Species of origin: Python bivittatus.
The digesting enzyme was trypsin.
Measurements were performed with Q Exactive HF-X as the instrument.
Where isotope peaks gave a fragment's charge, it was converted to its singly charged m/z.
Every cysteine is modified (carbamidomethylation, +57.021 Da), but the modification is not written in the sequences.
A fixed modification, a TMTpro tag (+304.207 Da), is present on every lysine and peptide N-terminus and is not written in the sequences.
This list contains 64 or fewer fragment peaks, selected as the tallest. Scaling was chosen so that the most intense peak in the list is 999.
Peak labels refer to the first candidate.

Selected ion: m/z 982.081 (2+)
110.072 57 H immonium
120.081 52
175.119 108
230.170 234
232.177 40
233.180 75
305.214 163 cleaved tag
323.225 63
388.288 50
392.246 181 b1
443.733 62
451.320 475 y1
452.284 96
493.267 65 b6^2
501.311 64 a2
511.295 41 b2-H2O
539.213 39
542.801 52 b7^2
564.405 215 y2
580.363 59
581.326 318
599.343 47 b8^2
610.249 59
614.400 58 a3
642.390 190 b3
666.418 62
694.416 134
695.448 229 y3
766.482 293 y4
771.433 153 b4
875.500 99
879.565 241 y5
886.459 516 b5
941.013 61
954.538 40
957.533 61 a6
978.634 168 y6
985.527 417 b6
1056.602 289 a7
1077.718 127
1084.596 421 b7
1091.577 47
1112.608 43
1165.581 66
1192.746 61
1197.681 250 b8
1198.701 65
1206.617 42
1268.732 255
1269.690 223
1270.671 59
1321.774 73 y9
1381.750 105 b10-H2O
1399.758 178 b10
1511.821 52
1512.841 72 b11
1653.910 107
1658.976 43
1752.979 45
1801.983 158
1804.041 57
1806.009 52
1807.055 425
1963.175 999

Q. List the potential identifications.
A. SHLEDVVLAMLK
Certainty: 0.99
Close rivals: none in contention

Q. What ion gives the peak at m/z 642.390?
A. The signal at m/z 642.390 corresponds to b3, namely the first 3 residues (SHL), charge 1+.